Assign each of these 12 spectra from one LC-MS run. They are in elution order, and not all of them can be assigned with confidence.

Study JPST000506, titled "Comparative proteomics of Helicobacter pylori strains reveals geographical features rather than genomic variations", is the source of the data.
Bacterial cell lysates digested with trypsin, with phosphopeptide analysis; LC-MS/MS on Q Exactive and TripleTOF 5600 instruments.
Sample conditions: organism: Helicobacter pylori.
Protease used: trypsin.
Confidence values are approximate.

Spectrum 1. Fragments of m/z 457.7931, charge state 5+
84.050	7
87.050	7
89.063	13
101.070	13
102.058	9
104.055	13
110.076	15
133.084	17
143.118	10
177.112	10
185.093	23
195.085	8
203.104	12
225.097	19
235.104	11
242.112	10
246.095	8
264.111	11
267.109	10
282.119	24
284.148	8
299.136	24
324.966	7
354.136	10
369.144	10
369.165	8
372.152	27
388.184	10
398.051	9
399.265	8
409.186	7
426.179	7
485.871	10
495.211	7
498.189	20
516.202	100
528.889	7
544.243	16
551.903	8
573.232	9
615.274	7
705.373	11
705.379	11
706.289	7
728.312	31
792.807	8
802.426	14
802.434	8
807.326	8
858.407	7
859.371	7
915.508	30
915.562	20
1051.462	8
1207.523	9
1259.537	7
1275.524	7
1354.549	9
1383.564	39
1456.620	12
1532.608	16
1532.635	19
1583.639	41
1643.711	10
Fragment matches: nothing assigned
Assignment: unassigned

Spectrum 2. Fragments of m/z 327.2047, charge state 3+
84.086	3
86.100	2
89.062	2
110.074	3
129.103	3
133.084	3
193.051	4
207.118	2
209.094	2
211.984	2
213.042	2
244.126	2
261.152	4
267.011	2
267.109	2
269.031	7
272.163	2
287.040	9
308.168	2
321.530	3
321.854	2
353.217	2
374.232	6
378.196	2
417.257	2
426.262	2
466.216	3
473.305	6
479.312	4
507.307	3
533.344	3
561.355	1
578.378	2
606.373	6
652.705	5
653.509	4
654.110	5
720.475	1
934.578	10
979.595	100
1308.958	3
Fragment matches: 110.074 [immonium H], 129.103 [y1-H2O], 244.126 [y2-NH3], 261.152 [y2], 321.530 [precursor-NH3+++], 374.232 [y3], 417.257 [b7++], 473.305 [y4], 507.307 [b4], 578.378 [a5], 606.373 [b5], 979.595 [precursor]
Assignment: (+57.02)-HAKIVINK [0.35] or H(+57.02)AKIVINK [0.15] or HAK(+57.02)IVINK [0.05]
Too few site-determining ions to place the modification firmly.

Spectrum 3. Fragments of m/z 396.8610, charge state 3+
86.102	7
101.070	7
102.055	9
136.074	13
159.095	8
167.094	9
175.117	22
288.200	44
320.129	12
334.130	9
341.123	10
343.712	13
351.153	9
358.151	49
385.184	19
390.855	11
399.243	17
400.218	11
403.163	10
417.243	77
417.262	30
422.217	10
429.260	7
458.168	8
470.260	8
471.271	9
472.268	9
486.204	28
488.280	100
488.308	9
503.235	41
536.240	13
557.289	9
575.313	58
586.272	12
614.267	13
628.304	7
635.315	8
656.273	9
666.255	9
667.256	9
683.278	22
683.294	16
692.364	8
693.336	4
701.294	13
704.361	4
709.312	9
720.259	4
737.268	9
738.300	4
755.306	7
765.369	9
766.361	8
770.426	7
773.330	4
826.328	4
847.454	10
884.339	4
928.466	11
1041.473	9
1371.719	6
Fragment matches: 101.070 [immonium Q], 102.055 [immonium E], 136.074 [immonium Y], 175.117 [y1], 288.200 [y2], 351.153 [b5++], 358.151 [b2], 390.855 [precursor-H2O+++], 400.218 [y3-NH3], 417.243 [y3], 486.204 [b3], 488.280 [y4], 575.313 [y5], 586.272 [a4], 614.267 [b4], 683.294 [b5-H2O], 701.294 [b5], 755.306 [b6-NH3], 884.339 [b7-NH3]
Assignment: (+57.02)-YHQQSAEIR [0.60] or YH(+57.02)QQSAEIR [0.10]
Too few site-determining ions to place the modification firmly.

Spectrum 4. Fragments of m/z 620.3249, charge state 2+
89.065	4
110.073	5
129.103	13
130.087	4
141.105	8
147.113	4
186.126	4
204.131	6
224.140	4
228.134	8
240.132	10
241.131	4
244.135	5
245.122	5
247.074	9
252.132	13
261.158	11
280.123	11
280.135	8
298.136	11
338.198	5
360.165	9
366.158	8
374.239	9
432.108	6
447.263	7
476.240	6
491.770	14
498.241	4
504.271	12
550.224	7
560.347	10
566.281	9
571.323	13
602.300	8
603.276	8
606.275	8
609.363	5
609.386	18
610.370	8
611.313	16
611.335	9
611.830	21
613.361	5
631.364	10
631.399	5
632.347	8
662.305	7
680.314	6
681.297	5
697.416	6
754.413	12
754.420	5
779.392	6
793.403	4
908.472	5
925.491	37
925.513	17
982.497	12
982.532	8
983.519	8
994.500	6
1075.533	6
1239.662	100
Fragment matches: 110.073 [immonium H], 129.103 [y1-H2O], 130.087 [y1-NH3], 147.113 [y1], 240.132 [b2-H2O], 447.263 [y4], 491.770 [y8++], 560.347 [y5], 611.335 [precursor-H2O++], 662.305 [b5-H2O], 680.314 [b5], 754.420 [y6], 793.403 [b6], 982.497 [y8], 1075.533 [b9-H2O], 1239.662 [precursor]
Assignment: EKPMH(+57.02)ISNVK [0.55] or (+57.02)-EKPMHISNVK [0.10] or EK(+57.02)PMHISNVK [0.05]
Too few site-determining ions to place the modification firmly.

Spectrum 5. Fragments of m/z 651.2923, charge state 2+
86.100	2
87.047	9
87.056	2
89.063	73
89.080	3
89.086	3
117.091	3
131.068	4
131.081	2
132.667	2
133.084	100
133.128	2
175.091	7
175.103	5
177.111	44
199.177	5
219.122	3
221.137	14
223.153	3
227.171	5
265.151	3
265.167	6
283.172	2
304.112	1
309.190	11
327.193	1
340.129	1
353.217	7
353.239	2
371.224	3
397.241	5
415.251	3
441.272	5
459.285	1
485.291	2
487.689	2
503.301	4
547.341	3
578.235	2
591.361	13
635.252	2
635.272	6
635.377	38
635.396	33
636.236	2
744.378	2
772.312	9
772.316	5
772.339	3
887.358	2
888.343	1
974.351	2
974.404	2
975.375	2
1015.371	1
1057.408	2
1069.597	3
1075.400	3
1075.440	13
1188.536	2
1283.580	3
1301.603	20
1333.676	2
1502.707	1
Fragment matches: 87.056 [immonium N], 199.177 [a2], 397.241 [b4-H2O], 415.251 [b4], 487.689 [y8++], 578.235 [y4], 635.252 [y5], 772.316 [y6], 887.358 [y7], 1057.408 [y9-H2O], 1075.440 [y9]
Assignment: LLTSDHGNC(+57.02)ER [0.80]

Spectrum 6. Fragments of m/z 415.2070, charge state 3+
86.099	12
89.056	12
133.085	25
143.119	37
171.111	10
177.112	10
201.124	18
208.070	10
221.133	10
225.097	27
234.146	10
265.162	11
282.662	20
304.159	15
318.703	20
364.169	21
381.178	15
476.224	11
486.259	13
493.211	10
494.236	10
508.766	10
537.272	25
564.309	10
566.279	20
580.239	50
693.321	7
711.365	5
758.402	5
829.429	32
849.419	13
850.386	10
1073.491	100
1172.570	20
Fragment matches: 143.119 [a2], 171.111 [b2], 201.124 [IS internal], 225.097 [SH internal], 364.169 [y3], 486.259 [K(+27.99)ISE internal], 493.211 [y4], 580.239 [y5], 693.321 [y6], 849.419 [y7], 1073.491 [y9], 1172.570 [y10]
Assignment: AVSHK(+27.99)ISEGC(+57.02)K [0.80] or AVS(+27.99)HKISEGC(+57.02)K [0.10]
Too few site-determining ions to place the modification firmly.

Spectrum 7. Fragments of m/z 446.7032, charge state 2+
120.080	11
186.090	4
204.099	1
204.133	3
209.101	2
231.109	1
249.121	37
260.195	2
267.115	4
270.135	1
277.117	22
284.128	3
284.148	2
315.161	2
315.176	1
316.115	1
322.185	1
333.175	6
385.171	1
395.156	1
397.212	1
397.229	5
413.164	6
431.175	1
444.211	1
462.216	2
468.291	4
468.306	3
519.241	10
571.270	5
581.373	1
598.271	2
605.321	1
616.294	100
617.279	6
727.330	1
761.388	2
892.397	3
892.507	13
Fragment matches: 120.080 [immonium F], 204.133 [y1], 249.121 [a2], 277.117 [b2], 315.161 [y2-H2O], 316.115 [GEE internal], 333.175 [y2], 413.164 [EPGE internal], 444.211 [y3-H2O], 462.216 [y3], 519.241 [y4], 598.271 [y5-H2O], 616.294 [y5], 727.330 [y6-H2O], 892.397 [precursor]
Assignment: FEPGEEK(+57.02) [0.50] or FEPGEE(+57.02)K [0.10]
Too few site-determining ions to place the modification firmly.

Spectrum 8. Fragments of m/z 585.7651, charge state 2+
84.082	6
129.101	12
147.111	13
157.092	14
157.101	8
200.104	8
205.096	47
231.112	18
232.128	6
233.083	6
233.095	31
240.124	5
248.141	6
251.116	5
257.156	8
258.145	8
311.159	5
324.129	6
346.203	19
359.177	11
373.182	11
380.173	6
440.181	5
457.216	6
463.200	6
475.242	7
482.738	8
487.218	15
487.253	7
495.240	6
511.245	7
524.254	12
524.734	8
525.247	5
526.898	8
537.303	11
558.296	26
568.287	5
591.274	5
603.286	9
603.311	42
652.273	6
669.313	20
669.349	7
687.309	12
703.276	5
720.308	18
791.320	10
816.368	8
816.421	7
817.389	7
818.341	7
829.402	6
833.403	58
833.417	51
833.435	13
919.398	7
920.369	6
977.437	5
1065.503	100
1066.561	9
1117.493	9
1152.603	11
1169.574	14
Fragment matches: 129.101 [y1-H2O], 147.111 [y1], 205.096 [a2], 233.095 [b2], 257.156 [y2-H2O], 258.145 [y2-NH3], 346.203 [y3], 475.242 [y4], 603.311 [y5]
Assignment: TMFM(+57.02)QEAQK [0.30] or (+57.02)-TMFMQEAQK [0.05]
Too few site-determining ions to place the modification firmly.

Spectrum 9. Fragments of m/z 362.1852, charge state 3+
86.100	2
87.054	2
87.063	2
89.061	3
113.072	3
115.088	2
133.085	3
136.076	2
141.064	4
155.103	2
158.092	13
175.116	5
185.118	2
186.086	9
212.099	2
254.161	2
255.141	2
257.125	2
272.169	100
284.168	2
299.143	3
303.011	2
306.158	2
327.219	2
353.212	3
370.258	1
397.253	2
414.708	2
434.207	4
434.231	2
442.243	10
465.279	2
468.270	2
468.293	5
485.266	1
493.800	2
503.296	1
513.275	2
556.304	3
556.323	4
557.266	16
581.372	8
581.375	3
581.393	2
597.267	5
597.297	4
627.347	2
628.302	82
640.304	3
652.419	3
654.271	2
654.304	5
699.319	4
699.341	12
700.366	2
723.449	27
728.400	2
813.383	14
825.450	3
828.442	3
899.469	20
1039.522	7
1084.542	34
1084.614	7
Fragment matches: nothing assigned
Assignment: no peptide assigned

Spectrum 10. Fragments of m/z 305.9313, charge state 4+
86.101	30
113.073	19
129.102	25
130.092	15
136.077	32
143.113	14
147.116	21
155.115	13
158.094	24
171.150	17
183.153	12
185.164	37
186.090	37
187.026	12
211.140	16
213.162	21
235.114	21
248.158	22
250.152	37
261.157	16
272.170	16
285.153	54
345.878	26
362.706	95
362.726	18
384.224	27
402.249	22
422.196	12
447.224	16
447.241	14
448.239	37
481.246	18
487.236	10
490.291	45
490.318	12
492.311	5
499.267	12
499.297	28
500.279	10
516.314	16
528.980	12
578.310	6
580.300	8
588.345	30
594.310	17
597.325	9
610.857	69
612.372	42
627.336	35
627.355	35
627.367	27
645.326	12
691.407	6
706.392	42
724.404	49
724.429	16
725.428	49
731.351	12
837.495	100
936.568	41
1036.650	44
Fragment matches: 129.102 [y1-H2O], 158.094 [a2], 186.090 [b2], 285.153 [b3], 345.878 [y10+++], 362.706 [y7++], 384.224 [b4], 490.291 [y5], 610.857 [precursor++], 627.355 [y6], 706.392 [y7-H2O], 724.404 [y7], 837.495 [y8], 936.568 [y9]
Assignment: (+57.02)-GAVVLPHGTGKK [0.70]

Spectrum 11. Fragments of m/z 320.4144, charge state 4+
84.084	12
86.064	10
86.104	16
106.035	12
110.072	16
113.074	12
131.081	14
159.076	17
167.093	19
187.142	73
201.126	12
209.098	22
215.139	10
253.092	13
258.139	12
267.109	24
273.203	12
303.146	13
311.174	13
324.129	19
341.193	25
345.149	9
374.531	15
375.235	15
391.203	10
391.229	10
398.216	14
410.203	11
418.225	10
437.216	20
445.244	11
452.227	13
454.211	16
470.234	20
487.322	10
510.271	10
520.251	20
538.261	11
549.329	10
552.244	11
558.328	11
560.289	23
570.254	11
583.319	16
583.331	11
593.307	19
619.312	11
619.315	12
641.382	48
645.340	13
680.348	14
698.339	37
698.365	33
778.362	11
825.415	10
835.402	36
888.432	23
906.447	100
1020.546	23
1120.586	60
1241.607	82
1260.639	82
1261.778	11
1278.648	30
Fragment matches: 110.072 [immonium H], 131.081 [a2], 159.076 [b2], 324.129 [AHD internal], 341.193 [y2], 437.216 [IAHD internal], 452.227 [y3-H2O], 470.234 [y3], 510.271 [y8++], 538.261 [b10++], 583.319 [y4], 698.339 [y5], 835.402 [y6], 888.432 [y7-H2O], 906.447 [y7], 1120.586 [y9], 1278.648 [precursor]
Assignment: GTTIAHDIEHK(+57.02) [0.35] or GTTIAHDIEH(+57.02)K [0.35]
Too few site-determining ions to place the modification firmly.

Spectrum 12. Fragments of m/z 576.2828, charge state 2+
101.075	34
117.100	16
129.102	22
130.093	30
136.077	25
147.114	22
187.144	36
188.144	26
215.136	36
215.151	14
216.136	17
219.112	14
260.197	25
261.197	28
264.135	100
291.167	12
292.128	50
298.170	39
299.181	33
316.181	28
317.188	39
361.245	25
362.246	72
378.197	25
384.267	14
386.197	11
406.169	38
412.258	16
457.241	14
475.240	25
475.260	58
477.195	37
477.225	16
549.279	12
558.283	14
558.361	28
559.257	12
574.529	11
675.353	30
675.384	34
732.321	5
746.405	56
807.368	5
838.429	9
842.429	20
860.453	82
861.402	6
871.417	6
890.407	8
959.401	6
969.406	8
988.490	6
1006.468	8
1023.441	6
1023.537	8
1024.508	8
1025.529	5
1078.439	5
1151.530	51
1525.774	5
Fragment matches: 129.102 [y1-H2O], 136.077 [immonium Y], 147.114 [y1], 264.135 [a2], 291.167 [y3], 292.128 [b2], 378.197 [y4], 406.169 [b3], 457.241 [y5-H2O], 475.260 [y5], 558.283 [y6-H2O], 559.257 [b5-NH3], 746.405 [y8], 842.429 [y9-H2O], 860.453 [y9], 861.402 [b8], 1006.468 [y10-NH3]
Assignment: (+57.02)-AYNAVTPSSGK [0.70]